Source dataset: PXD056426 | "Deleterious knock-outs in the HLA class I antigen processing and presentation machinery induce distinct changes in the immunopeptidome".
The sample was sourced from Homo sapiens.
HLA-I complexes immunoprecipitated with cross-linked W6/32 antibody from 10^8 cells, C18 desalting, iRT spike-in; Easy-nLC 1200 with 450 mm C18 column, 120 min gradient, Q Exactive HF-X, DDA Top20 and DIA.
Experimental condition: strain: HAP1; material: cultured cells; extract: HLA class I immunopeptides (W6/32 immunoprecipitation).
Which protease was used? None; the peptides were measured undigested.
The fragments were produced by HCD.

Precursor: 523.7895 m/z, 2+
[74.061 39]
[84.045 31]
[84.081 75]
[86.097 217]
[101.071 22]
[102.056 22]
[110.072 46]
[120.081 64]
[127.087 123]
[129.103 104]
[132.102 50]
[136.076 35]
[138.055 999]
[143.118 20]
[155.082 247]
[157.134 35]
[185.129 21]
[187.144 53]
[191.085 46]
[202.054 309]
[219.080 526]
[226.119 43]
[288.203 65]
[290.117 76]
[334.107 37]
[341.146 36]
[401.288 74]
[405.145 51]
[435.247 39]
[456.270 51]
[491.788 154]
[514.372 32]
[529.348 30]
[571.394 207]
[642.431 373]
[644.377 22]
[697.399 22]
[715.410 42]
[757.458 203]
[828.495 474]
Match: AM[Oxidation]ADAGILRL, probability 99%
Mods: oxidation on M2; Share of listed intensity explained: 57%; Source protein: Leucine--tRNA ligase, cytoplasmic (LARS1, Q9P2J5); Location: 758-767; Protein's organism: Homo sapiens; Neutral mass: 1045.564 Da; Residues the ladder does not order: A1-M2
Annotation: 86.097 [immonium L/I], 132.102 [y1], 155.082 [b2-CH4SO], 191.085 [a2], 219.080 [b2], 226.119 [b3-CH4SO], 288.203 [y2], 290.117 [b3], 334.107 [internal-M[Oxidation]AD], 341.146 [b4-CH4SO], 401.288 [y3], 405.145 [b4], 491.788 [parent-CH4SO 2+], 514.372 [y4], 571.394 [y5], 642.431 [y6], 757.458 [y7], 828.495 [y8]